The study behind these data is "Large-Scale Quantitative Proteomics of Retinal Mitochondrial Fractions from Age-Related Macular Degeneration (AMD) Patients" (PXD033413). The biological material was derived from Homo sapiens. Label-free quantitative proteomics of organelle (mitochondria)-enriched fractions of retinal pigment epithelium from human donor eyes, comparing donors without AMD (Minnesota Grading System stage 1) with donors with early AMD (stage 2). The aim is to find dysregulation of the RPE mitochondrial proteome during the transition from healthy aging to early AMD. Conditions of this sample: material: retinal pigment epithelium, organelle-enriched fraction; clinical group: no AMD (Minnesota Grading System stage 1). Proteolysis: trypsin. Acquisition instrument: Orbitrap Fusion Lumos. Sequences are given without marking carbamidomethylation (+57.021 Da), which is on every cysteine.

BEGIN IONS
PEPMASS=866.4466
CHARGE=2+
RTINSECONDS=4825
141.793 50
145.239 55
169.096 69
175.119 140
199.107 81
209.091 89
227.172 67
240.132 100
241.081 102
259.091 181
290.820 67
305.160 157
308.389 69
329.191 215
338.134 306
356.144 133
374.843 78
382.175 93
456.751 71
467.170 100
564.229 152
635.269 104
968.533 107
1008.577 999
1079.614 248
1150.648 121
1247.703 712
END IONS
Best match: EPEEPAAPEVLLQPGR [90%]
Modifications: none
Formula: C76H122N20O26
Error: -3.0 ppm
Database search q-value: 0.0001
Species: Homo sapiens
Measured neutral mass: 1730.879 Da
Matched peaks:
  175.119 y(1)
  329.191 y(3)
  1008.577 y(9)
  1079.614 y(10)
  1150.648 y(11)
  1247.703 y(12)
  356.144 b(3)
  209.091 b(2)-H2O
  338.134 b(3)-H2O
  467.170 b(4)-H2O
  564.229 b(5)-H2O
  635.269 b(6)-H2O
  199.107 a(2)
  169.096 internal PA
  227.172 internal LL
  240.132 internal PAA
  241.081 internal EE-H2O
  259.091 internal EE